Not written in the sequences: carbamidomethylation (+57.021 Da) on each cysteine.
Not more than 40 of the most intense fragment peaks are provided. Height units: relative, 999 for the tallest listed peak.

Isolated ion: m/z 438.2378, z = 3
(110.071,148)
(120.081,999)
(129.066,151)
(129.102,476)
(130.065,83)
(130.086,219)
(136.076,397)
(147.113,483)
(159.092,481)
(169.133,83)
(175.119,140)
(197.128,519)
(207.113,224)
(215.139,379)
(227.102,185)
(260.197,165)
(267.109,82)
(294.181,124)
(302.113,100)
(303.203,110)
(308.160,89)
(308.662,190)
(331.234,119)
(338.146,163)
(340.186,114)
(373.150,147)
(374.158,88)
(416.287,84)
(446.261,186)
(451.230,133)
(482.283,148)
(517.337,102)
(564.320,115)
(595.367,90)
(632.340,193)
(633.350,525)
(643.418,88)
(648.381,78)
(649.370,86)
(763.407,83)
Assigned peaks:
mz,ion
147.113,y1 +K
294.181,y2 +F
633.350,y5 +PEI
129.102,y1-H2O
130.086,y1-NH3
763.407,y6-NH3
340.186,int(PEI)
120.081,imm F
Best hit: FKEQFPEIFK (0.90)
Modified residues: none | Molecular formula: C65H93N13O16 | Monoisotopic mass: 1311.6863 Da | Precursor error: +4.0 ppm | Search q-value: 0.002 | Source protein: MCG1035416 (mCG_1035416, A0ABJ3HKR0) | Organism: Mus musculus | Neutral mass: 1311.692 Da

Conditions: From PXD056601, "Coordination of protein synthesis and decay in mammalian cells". Taxonomy: Mus musculus. Enzymatic digestion was performed using trypsin. Precursors were fragmented using HCD; instrument: Orbitrap Exploris 480.